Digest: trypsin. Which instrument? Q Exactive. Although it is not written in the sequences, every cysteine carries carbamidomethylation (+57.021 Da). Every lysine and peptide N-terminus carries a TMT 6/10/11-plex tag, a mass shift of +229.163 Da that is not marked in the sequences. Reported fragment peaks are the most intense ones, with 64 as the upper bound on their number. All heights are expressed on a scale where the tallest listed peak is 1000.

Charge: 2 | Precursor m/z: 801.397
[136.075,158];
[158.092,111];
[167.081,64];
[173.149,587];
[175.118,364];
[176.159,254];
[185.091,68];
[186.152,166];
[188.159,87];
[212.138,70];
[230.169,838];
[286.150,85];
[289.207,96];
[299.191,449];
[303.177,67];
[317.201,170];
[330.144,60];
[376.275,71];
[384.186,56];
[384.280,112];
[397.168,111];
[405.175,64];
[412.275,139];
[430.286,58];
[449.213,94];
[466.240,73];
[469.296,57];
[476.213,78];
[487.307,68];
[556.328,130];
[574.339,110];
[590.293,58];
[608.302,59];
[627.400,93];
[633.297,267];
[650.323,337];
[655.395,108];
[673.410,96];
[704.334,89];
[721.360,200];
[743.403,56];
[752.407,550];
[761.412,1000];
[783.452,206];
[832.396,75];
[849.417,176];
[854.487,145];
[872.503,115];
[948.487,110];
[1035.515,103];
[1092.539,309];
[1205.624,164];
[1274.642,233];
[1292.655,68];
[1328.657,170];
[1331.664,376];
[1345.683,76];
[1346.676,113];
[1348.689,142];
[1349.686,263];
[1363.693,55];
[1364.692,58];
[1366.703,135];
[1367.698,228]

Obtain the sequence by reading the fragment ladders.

Precursor at m/z 801.397 and 2+, hence neutral mass 1600.779 Da.

y series, read from the C-terminus, starting from water plus a proton (19.018):
y1 175.118: +156.100 = R
y? 303.177: +128.059 = possibly Q, or A + G
y? 466.240: +163.063 = Y
y? 650.323: +184.083 = possibly P + S
y? 721.360: +71.037 = A
y? 849.417: +128.057 = Q
y? 948.487: +99.070 = V
y? 1035.515: +87.028 = S
y? 1092.539: +57.024 = G
y? 1205.624: +113.085 = L/I
Beyond the last y ion, up to the whole peptide (MH+): 396.16 = S(+79.97) with the terminal +229.16

From these steps alone: S(+79.97)LGSVQA[184.083]Y[128.059]R. Any L could be I.

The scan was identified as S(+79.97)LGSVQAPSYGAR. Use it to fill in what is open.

184.083: PS, 184.085 by calculation
128.059: GA, 128.059 by calculation
The whole peptide comes to 1600.781 Da, against 1600.779 measured.

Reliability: 99%
Explained peaks:
230.17 cleaved tag
752.41 parent-H3PO4++
175.12 y1
650.32 y6
1092.54 y11
633.30 y6-NH3
783.45 b6-H3PO4
721.36 y7
849.42 y8
1205.62 y12
136.08 immonium Y
854.49 b7-H3PO4
412.28 b2-H3PO4
556.33 b4-H3PO4
397.17 b1
158.09 y1-NH3
948.49 y9
655.40 b5-H3PO4
1035.52 y10
449.21 y4-NH3
704.33 y7-NH3
286.15 y3-NH3
476.21 internal-PSYGA
832.40 y8-NH3
466.24 y4
303.18 y3
405.18 internal-PSYG
469.30 b3-H3PO4
384.19 internal-QAPS